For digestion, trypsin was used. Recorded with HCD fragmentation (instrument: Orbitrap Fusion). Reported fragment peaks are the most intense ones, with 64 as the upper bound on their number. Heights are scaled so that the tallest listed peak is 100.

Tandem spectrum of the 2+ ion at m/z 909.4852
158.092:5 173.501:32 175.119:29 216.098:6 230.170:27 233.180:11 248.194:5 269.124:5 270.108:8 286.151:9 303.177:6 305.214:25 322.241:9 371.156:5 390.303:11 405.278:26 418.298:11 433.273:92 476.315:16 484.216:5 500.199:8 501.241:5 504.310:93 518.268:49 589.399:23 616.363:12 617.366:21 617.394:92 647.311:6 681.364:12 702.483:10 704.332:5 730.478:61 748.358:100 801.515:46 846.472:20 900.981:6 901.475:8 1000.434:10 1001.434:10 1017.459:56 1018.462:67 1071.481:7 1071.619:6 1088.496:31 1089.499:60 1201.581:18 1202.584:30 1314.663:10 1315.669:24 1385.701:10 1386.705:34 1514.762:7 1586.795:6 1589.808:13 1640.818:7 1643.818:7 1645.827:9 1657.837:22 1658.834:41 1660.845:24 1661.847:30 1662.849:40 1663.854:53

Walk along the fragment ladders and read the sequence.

The precursor, m/z 909.4852 with charge state 2+, has neutral mass 1816.956 Da.

y ladder (C-terminus first), start = water + proton (19.018):
y1 175.119: +156.101 = R
y2 303.177: +128.058 = Q
y4 518.268: +215.091 = tentatively N + T, or Q + S, order unknown
y5 647.311: +129.043 = E
y6 748.358: +101.047 = T
y? 1017.459: +269.101 = residues left unassigned
y? 1088.496: +71.037 = A
y? 1201.581: +113.085 = L/I
y? 1314.663: +113.082 = L/I
y? 1385.701: +71.038 = A
Spacing between the final y ion and MH+: 432.26 = Q with the terminal +304.21

From a start of one proton (1.007), the b ions read from the N-terminal end:
b1 433.273: +432.266 = Q with the terminal +304.21
b2 504.310: +71.037 = A
b3 617.394: +113.084 = L/I
b4 730.478: +113.084 = L/I
b5 801.515: +71.037 = A

Partial sequence: (tmtpro)-QALLA[269.101 Da]TE[215.091 Da]QR. I and L are not distinguished.

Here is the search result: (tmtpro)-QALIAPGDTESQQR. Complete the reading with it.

269.101: PGD, 269.101 by calculation
215.091: SQ, 215.091 by calculation
Total: 1816.960 Da calculated, 1816.956 Da from the precursor.

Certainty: 99%
Marked peaks:
* 158.092 = y1-17
* 175.119 = y1
* 216.098 = internal SQ
* 270.108 = internal PGD
* 286.151 = y2-17
* 303.177 = y2
* 305.214 = intact tag
* 371.156 = internal PGDT
* 405.278 = a1
* 433.273 = b1
* 476.315 = a2
* 500.199 = internal PGDTE
* 501.241 = y4-17
* 504.310 = b2
* 518.268 = y4
* 589.399 = a3
* 617.394 = b3
* 647.311 = y5
* 702.483 = a4
* 730.478 = b4
* 748.358 = y6
* 801.515 = b5
* 900.981 = precursor-17^2
* 1000.434 = y9-17
* 1001.434 = y9-17 iso1
* 1017.459 = y9
* 1018.462 = y9 iso1
* 1088.496 = y10
* 1201.581 = y11
* 1314.663 = y12
* 1385.701 = y13